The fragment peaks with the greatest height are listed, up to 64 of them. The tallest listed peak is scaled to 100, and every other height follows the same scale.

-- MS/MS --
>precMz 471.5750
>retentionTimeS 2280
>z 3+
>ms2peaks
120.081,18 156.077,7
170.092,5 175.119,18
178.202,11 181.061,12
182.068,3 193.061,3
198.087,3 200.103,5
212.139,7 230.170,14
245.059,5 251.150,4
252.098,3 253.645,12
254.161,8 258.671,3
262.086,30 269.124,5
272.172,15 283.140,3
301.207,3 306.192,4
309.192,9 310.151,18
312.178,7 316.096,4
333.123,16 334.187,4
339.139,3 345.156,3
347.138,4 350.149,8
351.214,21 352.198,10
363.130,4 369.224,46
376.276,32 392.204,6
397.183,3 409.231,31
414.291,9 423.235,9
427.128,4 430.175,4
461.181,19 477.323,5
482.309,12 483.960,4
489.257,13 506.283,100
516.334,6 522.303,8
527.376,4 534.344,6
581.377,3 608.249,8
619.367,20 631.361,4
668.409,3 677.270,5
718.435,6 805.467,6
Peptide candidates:
- NM[+15.9949]AQFSVLPPRH: 99%
Modified residues: oxidation on M2
Elemental formula: C62H97N19O17S
Calculated mass: 1411.7031 Da
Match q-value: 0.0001
Species: Mus musculus
Order not shown by the fragments: N1-M2
Ion assignments:
m/z 506.283: y_4+
m/z 409.231: y_3+
m/z 262.086: b_2+
m/z 351.214: internal PPR
m/z 619.367: y_5+
m/z 461.181: b_4+
m/z 120.081: imm F
m/z 333.123: b_3+
m/z 489.257: y_4-NH3+
m/z 253.645: y_4++
m/z 254.161: internal PR
m/z 608.249: b_5+
m/z 312.178: y_2+
m/z 156.077: y_1+
m/z 718.435: y_6+
m/z 805.467: y_7+
m/z 392.204: y_3-NH3+
m/z 269.124: b_3-CH4SO+
m/z 200.103: internal AQ
m/z 677.270: b_6-H2O+
m/z 245.059: b_2-NH3+
m/z 347.138: internal M[+15.9949]AQ
m/z 316.096: b_3-NH3+
m/z 198.087: b_2-CH4SO+
m/z 397.183: b_4-CH4SO+

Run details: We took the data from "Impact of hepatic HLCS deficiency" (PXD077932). Sample: Mus musculus. Sample details: run type: fraction series; material: liver; genotype: Hlcs floxed; time: 24 h fasted; tmt mix: eGFP-injected control and iCre-injected Hlcs liver knockout; fraction: 9. Peptides were generated by digestion with trypsin. Spectra were recorded on Orbitrap Fusion Lumos using HCD fragmentation.